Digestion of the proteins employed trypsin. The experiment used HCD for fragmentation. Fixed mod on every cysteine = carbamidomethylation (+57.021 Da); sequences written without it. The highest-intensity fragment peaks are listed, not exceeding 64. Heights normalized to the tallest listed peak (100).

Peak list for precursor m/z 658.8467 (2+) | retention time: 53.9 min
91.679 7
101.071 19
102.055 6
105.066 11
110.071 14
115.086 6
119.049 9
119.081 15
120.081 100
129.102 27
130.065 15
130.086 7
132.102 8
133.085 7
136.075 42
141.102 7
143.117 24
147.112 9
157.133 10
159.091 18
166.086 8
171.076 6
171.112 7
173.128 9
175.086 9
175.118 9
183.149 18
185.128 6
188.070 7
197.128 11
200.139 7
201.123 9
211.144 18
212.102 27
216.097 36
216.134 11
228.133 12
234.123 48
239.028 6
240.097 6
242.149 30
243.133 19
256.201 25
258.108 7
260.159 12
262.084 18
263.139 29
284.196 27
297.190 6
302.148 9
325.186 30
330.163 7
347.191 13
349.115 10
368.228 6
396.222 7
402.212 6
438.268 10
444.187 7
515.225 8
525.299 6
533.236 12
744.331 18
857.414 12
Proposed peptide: TCSLAPNILSQL [99%]
Elemental formula: C56H97N15O19S | Monoisotopic mass: 1315.6806 Da | Mass error: -1.3 ppm | Share of listed intensity explained: 20% | Measured neutral mass: 1315.679 Da | Termini: one end was not made by the enzyme | Stretches of unproven order: T1-C2, L4-A5, P6-N7
Fragment ions:
101.071: imm Q
132.102: y1
242.149: y2-H2O
243.133: y2-NH3
260.159: y2
262.084: b2
330.163: y3-NH3
347.191: y3
349.115: b3
444.187: b4-H2O
515.225: b5-H2O
533.236: b5
744.331: b7
857.414: b8